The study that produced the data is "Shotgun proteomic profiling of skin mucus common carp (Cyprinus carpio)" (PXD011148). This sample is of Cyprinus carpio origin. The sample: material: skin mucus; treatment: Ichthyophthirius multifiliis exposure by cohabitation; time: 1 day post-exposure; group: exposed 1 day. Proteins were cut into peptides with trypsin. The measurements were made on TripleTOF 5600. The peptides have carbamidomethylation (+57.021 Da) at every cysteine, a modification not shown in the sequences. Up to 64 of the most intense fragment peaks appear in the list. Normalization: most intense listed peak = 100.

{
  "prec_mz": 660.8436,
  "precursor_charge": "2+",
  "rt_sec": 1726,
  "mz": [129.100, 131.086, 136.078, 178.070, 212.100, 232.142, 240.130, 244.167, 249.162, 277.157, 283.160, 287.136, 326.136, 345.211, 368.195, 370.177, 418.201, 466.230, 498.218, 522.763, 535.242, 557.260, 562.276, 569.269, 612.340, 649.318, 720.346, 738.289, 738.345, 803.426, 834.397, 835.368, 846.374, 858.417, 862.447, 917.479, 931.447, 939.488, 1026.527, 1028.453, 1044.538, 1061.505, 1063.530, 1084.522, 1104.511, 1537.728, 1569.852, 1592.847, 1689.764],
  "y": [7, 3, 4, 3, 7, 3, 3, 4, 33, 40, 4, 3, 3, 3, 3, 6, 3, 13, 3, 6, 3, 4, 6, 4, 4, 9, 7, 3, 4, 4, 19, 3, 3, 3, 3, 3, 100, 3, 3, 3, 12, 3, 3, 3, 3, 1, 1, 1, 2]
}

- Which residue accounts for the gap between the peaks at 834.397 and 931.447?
  Subtraction gives 97.050, which matches the residue mass of proline (P) (97.053).

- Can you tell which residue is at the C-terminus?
  Residue: lysine (K).

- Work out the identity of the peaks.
  136.078  immonium Y
249.162  a2
277.157  b2
287.136  int ASQ
466.230  y9++
522.763  y10++
562.276  y5
569.269  int PNASQA
649.318  y6
720.346  y7
834.397  y8
931.447  y9
1026.527  y10-H2O
1044.538  y10

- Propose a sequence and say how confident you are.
  YLIPNASQAESK, near certain, 99%